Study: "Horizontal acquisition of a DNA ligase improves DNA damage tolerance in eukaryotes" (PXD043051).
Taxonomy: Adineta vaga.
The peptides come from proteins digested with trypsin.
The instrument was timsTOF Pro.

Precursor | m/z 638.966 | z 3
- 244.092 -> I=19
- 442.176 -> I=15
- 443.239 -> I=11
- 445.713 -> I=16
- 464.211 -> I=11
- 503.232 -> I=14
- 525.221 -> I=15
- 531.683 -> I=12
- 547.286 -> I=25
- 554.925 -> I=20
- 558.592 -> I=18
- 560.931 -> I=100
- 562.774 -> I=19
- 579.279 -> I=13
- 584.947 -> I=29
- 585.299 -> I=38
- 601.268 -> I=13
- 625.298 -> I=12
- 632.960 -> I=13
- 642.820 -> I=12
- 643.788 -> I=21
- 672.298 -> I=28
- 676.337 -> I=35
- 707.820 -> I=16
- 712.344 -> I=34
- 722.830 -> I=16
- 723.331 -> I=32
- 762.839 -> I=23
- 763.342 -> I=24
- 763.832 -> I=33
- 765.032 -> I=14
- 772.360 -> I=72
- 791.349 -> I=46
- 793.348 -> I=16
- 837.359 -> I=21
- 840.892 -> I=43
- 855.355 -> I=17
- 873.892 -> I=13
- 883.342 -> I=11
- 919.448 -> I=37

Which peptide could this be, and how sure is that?
YAHVC[Carbamidomethyl]DHLKDEETAAR
P(correct): 99%
Close rivals: -

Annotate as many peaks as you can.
{"b7++": 442.176, "y5": 547.286, "y14+++": 560.931, "b9++": 562.774, "y10++": 585.299, "prec-H2O+++": 632.960, "y11++": 642.820, "y6": 676.337, "y12++": 722.830, "y13-H2O++": 763.342, "y13++": 772.360, "y7": 791.349, "y14++": 840.892, "a7": 855.355, "b7": 883.342, "y8": 919.448}